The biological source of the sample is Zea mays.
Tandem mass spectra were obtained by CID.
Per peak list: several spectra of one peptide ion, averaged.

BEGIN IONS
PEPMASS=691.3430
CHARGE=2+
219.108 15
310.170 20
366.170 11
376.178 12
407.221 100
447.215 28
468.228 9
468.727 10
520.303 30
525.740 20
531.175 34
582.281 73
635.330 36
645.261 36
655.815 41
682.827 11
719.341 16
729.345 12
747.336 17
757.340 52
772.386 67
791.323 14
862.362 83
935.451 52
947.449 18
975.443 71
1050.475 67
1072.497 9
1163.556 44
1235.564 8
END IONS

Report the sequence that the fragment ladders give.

With m/z 691.3430 and charge 2+, the precursor has a neutral mass of 1380.671 Da.

The y series goes from the C-terminus, and its starting value is water plus a proton (19.018):
y2 310.170: +291.152 = maybe K + Y; order not shown
y3 407.221: +97.051 = P
y4 520.303: +113.082 = L/I
y5 635.330: +115.027 = D
y6 772.386: +137.056 = H
y7 935.451: +163.065 = Y
y8 1050.475: +115.024 = D
y9 1163.556: +113.081 = L/I
Delta (MH+ - last y): 218.12 = maybe A + F; order not shown

Here is the b series, read from the N-terminus and starting from a proton (1.007):
b2 219.108: +218.101 = maybe A + F; order not shown
b4 447.215: +228.107 = maybe D + L/I, or E + V, or M + P; order not shown
b6 747.336: +300.121 = maybe H + Y, or N + W; order not shown
b7 862.362: +115.026 = D
b8 975.443: +113.081 = L/I
b9 1072.497: +97.054 = P
b10 1235.564: +163.067 = Y
Remaining mass between the last b ion and MH+ - H2O: 128.10 = K

That gives <218.101>LDYHDLPYK; these steps do not settle the rest. L stands for leucine or isoleucine, which have the same mass.

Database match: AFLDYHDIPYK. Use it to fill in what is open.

218.101: AF, 218.106 by calculation
Peptide mass: 1380.671 Da (calculated).

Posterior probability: 99%
Ions assigned:
- y2, 310.170
- y3, 407.221
- y4, 520.303
- y5, 635.330
- y6, 772.386
- y7, 935.451
- y7++, 468.228
- y8, 1050.475
- y8++, 525.740
- y9, 1163.556
- y9++, 582.281
- y10++, 655.815
- b2, 219.108
- b4, 447.215
- b6, 747.336
- b7, 862.362
- b8, 975.443
- b9, 1072.497
- b10, 1235.564
- a6, 719.341
- a8, 947.449
- precursor-NH3++, 682.827
- int HDI, 366.170
- int FLD, 376.178
- int DYHD, 531.175
- y7++ 13C, 468.727